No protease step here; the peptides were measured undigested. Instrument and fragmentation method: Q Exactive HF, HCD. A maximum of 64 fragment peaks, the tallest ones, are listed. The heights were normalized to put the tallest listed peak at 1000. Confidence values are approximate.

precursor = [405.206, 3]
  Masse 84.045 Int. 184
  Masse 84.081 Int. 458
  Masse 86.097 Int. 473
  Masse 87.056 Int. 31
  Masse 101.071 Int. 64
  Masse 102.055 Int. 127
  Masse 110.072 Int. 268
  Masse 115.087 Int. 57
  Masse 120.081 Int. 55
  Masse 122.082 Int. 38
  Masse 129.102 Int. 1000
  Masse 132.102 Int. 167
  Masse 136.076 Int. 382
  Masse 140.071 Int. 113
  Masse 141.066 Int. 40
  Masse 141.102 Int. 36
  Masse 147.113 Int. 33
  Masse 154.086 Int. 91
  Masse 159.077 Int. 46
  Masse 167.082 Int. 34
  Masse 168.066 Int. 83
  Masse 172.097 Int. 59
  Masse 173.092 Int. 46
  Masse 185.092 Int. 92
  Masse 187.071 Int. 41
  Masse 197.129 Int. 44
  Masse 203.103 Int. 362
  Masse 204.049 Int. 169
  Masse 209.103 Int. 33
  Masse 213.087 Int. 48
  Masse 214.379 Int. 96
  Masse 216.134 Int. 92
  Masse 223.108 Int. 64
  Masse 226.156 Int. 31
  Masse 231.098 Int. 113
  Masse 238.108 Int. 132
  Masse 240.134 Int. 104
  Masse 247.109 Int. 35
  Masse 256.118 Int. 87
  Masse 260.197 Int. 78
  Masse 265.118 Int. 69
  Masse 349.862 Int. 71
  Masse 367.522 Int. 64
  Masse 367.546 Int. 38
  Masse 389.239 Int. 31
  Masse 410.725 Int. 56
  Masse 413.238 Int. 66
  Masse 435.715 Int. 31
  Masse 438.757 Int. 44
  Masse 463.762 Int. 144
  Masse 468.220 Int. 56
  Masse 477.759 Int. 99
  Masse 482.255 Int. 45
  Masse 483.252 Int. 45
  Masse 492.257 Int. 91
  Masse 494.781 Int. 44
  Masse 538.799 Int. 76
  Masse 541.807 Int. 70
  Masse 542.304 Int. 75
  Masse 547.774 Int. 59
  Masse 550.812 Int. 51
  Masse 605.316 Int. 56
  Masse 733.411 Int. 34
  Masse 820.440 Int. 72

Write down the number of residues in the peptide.
A total of 10 residues.

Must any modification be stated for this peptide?
None to report.

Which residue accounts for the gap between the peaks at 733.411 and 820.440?
Peak-to-peak difference 87.029; matches serine (S), residue mass 87.032.

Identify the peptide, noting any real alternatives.
TEYSKSEEKL
Est. probability: 99%

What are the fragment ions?
132.102 (y1); 260.197 (y2); 389.239 (y3); 605.316 (y5); 733.411 (y6); 820.440 (y7); 410.725 (y7++); 492.257 (y8++); 231.098 (b2); 483.252 (y8-H2O++); 547.774 (y9-H2O++); 213.087 (b2-H2O); 203.103 (a2); 84.045 (imm. E-H2O); 84.081 (imm. K-NH3); 86.097 (imm. L/I); 102.055 (imm. E); 136.076 (imm. Y)

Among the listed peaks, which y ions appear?
y1, y2, y3, y5, y6, y7 and y8.

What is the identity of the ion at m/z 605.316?
Ion y5 is the peak at m/z 605.316: the last 5 residues (SEEKL), charge 1+.

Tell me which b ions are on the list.
b2.